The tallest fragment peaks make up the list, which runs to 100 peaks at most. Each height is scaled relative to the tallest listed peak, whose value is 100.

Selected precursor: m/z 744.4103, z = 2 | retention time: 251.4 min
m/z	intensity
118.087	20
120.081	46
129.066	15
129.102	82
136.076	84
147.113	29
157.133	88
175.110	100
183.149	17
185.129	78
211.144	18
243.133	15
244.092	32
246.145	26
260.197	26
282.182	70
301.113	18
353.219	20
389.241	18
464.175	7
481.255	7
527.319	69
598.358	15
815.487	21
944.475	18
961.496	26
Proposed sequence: NEGYLLSLAPLAAGV, probability 0.99
Modified residues: none
Calculated mass: 1486.8031 Da
Mass error: +1.9 ppm
Explained intensity: 75%
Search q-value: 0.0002
From protein: DNA-binding response regulator (gltR-I, Q88R63)
Residues: 225-239
Taxon: Pseudomonas putida
Stretches of unproven order: N1-E2, L5-L8, P10-A12
What each peak is: 175.110 y2+; 157.133 internal-LA-CO; 136.076 Imm-Y; 185.129 internal-LA; 282.182 internal-LAP; 527.319 y6+; 244.092 b2+; 961.496 b9+; 246.145 y3+; 353.219 internal-APLA; 118.087 y1+; 944.475 b9-NH3+; 301.113 b3+; 211.144 internal-PL; 183.149 internal-PL-CO; 129.066 internal-AG; 598.358 y7+; 464.175 b4+

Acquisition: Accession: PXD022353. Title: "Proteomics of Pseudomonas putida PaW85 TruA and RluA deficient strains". The sample was prepared from Pseudomonas putida KT2440. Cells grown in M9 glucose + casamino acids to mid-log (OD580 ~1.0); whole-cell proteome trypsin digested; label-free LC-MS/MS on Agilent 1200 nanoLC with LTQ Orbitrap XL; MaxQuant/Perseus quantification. Sample conditions: strain: PaW85 (KT2440 isogenic); material: whole cells; genotype: truA deletion; medium: M9 glucose + casamino acids; time: mid-log phase. enzyme=trypsin. These spectra were measured on LTQ Orbitrap XL.